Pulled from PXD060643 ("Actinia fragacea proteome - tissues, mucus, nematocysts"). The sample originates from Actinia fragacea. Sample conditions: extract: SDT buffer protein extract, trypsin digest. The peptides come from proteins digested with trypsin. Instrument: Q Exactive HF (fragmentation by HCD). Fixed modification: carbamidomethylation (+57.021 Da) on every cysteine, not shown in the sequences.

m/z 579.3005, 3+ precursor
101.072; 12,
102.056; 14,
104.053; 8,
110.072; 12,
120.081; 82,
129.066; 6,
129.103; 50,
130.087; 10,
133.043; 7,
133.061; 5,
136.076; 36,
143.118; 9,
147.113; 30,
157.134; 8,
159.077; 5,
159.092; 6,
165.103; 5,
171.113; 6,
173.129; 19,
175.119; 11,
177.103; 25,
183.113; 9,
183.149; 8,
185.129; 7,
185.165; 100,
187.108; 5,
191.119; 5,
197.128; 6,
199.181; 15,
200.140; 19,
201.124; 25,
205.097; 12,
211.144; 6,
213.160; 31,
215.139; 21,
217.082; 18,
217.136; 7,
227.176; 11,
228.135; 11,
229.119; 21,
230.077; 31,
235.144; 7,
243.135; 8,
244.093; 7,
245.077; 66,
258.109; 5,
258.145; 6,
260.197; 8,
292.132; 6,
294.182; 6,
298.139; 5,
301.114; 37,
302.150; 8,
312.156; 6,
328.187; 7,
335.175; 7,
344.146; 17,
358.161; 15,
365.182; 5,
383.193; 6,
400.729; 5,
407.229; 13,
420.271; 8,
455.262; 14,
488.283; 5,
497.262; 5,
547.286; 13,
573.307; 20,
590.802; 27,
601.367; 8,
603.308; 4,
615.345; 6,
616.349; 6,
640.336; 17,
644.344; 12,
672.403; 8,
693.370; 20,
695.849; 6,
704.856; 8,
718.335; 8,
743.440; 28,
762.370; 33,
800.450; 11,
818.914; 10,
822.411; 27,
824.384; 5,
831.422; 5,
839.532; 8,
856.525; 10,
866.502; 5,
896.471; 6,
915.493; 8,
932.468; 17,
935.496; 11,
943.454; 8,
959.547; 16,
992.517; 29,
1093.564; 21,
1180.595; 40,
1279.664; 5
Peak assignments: 147.11 y1, 693.37 y5, 822.41 y6, 935.50 y7, 992.52 y8, 1093.56 y9, 547.29 y9(2+), 1180.60 y10, 590.80 y10(2+), 1279.66 y11, 640.34 y11(2+), 704.86 y12(2+), 762.37 y13(2+), 818.91 y14(2+), 213.16 b2, 328.19 b3, 129.10 y1-H2O, 130.09 y1-NH3, 258.15 y2-H2O, 695.85 y12-H2O(2+), 896.47 b9-H2O, 185.17 a2, 344.15 internal DEV, 358.16 internal LDE, 102.06 immonium E, 120.08 immonium F
Call: VLDEVSTGIENFREK
Assignment confidence: 0.99
Could also be: none found
Modified residues: none
Calculated monoisotopic mass: 1734.8788 Da
Cleavages seen: 11 of 14
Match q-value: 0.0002
Protein match: Tropomyosin-2-like (LOC116287308, A0A6P8H2K8)
Position in protein: 215-229
Residues whose order the peaks leave open: N11-E14